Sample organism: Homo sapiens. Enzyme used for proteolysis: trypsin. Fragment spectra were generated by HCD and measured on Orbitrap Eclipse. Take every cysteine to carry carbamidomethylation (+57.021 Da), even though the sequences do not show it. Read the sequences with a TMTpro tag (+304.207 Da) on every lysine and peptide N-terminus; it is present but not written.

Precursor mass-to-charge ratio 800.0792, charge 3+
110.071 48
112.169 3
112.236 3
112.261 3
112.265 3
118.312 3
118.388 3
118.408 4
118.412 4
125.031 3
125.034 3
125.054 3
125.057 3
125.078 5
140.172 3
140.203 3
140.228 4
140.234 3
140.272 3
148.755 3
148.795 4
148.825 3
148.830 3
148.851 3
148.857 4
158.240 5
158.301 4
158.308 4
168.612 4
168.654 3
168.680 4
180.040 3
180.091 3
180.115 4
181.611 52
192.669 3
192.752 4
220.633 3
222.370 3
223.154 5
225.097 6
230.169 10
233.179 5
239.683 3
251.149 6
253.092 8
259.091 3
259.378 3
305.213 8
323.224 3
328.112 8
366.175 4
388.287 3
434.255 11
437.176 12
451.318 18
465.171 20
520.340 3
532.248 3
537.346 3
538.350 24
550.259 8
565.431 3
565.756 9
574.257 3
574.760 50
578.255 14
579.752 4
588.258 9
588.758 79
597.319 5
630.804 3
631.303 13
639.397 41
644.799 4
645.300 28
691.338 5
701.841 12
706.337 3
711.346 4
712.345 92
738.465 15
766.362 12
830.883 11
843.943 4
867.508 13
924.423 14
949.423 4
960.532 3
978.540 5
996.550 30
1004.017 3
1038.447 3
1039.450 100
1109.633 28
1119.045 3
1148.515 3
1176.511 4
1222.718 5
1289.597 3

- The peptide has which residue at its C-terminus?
  Residue: lysine (K).

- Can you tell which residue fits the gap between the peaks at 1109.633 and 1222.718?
  A residue mass of 113.084, that of leucine or isoleucine (L/I), matches the observed gap of 113.085.

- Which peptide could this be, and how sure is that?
  EYDPDDHLIEEVTSK
Confidence: 99%
Other candidates: nothing close

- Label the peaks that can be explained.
  451.318: y1, 538.350: y2, 639.397: y3, 738.465: y4, 867.508: y5, 996.550: y6, 1109.633: y7, 1222.718: y8, 843.943: y12(2+), 434.255: b1, 597.319: b2, 712.345: b3, 924.423: b5, 1039.450: b6, 1176.511: b7, 588.758: b7(2+), 1289.597: b8, 645.300: b8(2+), 701.841: b9(2+), 766.362: b10(2+), 830.883: b11(2+), 520.340: y2-18, 978.540: y6-18, 579.752: b7-18(2+), 1148.515: a7, 223.154: HL-28 internal, 225.097: DH-28 internal, 251.149: HL internal, 253.092: DH internal, 259.091: EE internal, 328.112: DPD internal, 366.175: DHL internal, 465.171: PDDH internal, 578.255: PDDHL internal, 691.338: PDDHLI internal, 110.071: imm. H, 305.213: whole tag

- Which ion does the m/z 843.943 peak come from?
  The ion y12(2+) accounts for m/z 843.943: the last 12 residues (PDDHLIEEVTSK), charge 2+.

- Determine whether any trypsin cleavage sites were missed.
  Count: 0.

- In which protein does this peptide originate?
  S-adenosyl-L-methionine-dependent tRNA 4-demethylwyosine synthase TYW1B (TYW1B, Q6NUM6), residues 69 to 83; it is shared, with other genes numbering 1.

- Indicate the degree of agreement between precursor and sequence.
  Calculation gives m/z 800.0805, hence an error of -1.6 ppm.